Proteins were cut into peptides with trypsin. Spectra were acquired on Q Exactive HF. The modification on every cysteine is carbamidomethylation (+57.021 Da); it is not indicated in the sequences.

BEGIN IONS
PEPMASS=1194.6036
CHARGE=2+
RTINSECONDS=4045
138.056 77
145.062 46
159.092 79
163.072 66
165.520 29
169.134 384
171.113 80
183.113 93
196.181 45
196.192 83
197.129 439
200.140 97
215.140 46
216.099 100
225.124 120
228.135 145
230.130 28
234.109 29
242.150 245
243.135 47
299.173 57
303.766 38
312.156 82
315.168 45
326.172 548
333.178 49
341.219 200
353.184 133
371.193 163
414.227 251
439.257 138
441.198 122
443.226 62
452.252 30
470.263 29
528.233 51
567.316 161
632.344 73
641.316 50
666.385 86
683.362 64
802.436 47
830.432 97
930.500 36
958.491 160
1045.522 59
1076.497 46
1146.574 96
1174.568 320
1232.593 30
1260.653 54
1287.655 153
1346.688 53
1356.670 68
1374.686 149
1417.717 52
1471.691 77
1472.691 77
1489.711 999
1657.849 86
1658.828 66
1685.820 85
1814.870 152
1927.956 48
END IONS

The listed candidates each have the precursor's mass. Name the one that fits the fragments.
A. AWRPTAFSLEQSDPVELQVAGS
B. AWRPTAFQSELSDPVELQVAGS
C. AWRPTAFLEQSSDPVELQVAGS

(B)
The counts of b and y ions that match are 13 for A, 16 for B and 13 for C.

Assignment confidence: 0.99
Peak annotations:
  163.072 y2
  234.109 y3
  333.178 y4
  802.436 y8
  414.227 b3
  683.362 b6
  830.432 b7
  958.491 b8
  1045.522 b9
  1174.568 b10
  1287.655 b11
  1374.686 b12
  1489.711 b13
  1685.820 b15
  1814.870 b16
  1927.956 b17
  145.062 y2-H2O
  216.099 y3-H2O
  315.168 y4-H2O
  443.226 y5-H2O
  1356.670 b12-H2O
  1471.691 b13-H2O
  1472.691 b13-NH3
  230.130 a2
  930.500 a8
  1146.574 a10
  1346.688 a12
  1657.849 a15
  169.134 internal-PV-CO
  171.113 internal-VA
  197.129 internal-PV
  200.140 internal-QV-CO
  215.140 internal-EL-CO
  225.124 internal-EL-H2O
  228.135 internal-QV
  242.150 internal-LQ
  243.135 internal-EL
  299.173 internal-QVA
  312.156 internal-DPV
  326.172 internal-PVE
  341.219 internal-LQV
  353.184 internal-ELQ-H2O
  371.193 internal-ELQ
  439.257 internal-PVEL
  441.198 internal-DPVE
  470.263 internal-VELQ
  567.316 internal-PVELQ
  666.385 internal-PVELQV
  159.092 imm. W